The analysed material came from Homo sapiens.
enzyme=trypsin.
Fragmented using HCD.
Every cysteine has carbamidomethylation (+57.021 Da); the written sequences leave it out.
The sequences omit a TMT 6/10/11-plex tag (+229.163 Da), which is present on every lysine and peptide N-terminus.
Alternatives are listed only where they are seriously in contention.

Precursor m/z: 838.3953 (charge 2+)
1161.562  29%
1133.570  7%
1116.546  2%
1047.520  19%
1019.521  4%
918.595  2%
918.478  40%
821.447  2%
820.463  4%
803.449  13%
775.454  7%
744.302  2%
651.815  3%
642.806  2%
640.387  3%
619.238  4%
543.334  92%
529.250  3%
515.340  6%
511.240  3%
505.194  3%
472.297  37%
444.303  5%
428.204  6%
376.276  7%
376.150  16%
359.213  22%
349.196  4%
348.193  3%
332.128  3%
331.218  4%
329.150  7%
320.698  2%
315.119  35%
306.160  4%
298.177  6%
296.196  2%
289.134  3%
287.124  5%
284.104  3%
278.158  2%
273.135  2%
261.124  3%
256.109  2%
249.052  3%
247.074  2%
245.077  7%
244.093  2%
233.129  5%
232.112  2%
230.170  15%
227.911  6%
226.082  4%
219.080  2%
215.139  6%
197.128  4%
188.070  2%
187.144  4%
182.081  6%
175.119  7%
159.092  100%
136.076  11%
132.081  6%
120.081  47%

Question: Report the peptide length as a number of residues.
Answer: The peptide is 11 residues long.

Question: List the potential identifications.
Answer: ELAPYDENWFY
Confidence: high, 99%
Other candidates: none close

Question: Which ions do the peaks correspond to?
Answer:
120.08 immonium F
136.08 immonium Y
159.09 immonium W
182.08 y1
226.08 EN-H2O internal
230.17 cleaved tag
233.13 PY-CO internal
244.09 EN internal
245.08 DE internal
261.12 PY internal
329.15 y2
331.22 a1
359.21 b1
376.15 PYD internal
444.30 a2
472.30 b2
505.19 PYDE internal
515.34 a3
543.33 b3
619.24 PYDEN internal
640.39 b4
775.45 a5
803.45 b5
918.48 b6
1019.52 a7
1047.52 b7
1133.57 a8
1161.56 b8

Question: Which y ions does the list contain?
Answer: y1 and y2.

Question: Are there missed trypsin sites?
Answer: No missed sites.

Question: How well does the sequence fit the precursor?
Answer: The m/z should be 838.3957 in theory, so the error is -0.5 ppm.

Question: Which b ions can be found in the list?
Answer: b1, b2, b3, b4, b5, b6, b7 and b8.